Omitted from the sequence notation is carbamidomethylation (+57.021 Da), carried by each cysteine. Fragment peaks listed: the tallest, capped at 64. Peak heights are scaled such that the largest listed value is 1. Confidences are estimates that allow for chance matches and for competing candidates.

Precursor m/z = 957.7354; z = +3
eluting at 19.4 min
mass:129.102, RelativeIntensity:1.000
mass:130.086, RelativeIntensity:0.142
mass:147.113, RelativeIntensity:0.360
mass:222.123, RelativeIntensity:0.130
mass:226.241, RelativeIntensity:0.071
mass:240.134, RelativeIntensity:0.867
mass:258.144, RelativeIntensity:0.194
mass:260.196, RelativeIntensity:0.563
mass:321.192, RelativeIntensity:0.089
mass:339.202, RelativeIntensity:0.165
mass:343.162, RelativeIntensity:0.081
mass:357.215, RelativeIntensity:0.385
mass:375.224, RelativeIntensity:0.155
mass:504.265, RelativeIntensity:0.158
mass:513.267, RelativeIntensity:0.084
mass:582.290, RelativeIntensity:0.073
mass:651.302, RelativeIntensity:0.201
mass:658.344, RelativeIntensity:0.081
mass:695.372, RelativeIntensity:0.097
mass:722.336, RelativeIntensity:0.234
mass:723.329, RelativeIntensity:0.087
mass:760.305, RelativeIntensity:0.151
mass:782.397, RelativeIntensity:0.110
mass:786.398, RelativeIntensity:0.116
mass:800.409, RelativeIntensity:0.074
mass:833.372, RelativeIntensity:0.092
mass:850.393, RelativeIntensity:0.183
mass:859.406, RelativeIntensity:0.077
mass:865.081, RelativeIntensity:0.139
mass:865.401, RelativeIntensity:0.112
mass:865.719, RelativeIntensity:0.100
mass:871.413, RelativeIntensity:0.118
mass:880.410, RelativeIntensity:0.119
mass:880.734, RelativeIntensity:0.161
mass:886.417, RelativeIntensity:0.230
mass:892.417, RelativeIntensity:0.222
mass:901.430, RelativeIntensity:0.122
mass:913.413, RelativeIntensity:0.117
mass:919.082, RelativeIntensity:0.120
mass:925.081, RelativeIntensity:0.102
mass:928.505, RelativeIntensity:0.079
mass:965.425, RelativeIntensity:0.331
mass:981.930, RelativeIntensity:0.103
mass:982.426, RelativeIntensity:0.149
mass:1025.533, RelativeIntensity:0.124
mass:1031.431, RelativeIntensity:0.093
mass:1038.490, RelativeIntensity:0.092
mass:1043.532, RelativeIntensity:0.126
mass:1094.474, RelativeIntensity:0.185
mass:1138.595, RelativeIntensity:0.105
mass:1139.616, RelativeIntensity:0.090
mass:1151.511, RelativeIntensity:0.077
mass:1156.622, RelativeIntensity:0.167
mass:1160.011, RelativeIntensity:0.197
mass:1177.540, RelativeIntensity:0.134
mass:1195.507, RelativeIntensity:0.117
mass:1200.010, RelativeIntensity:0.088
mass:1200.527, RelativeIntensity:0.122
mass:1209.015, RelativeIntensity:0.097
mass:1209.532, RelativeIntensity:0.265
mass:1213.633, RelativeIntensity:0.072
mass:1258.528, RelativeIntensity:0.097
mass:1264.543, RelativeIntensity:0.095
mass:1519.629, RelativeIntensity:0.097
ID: EKVNELSKDIGS(ph)ES(ph)TEDQAM(ox)EDIK (confidence 90%)
Mods: phosphorylation on S12, phosphorylation on S14 and oxidation on M20
Elemental formula: C110H185N29O54P2S
Calculated mass: 2870.1818 Da
Precursor error: +0.9 ppm
Intensity explained: 68%
Bonds covered: 17 of 23
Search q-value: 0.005
From protein: Alpha-S1-casein (CSN1S1, P02662)
Residues: 50-73
Protein's organism: Bos taurus
Neutral mass: 2870.184 Da
Annotation: y1-H2O 129.10; y1-NH3 130.09; y1 147.11; b2-H2O 240.13; b2 258.14; y2 260.20; b3-H2O 339.20; VNE internal 343.16; b3 357.22; y3 375.22; y4 504.27; b9-H2O^2 513.27; b5-H2O 582.29; y5 651.30; y6-CH4SO 658.34; b6-H2O 695.37; y6 722.34; b7-H2O 782.40; y7-CH4SO 786.40; b7 800.41; y7-NH3 833.37; y7 850.39; y8-CH4SO 901.43; p-H3PO4^3 925.08; b8 928.51; y8 965.43; b9-H2O 1025.53; b9 1043.53; y9 1094.47; b10-H2O 1138.60; b10 1156.62; y10 1195.51; b21-H3PO4^2 1200.01; y21-H3PO4^2 1209.02; b11 1213.63; y22-H3PO4^2 1258.53; y11-H3PO4 1264.54

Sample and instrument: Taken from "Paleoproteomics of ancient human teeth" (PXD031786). Organism(s): Homo sapiens. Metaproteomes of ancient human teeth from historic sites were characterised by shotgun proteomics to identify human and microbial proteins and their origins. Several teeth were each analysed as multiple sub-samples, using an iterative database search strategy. Recorded for this sample: material: ancient tooth. Cleavage enzyme: trypsin. Spectra were acquired on Orbitrap Exploris 480.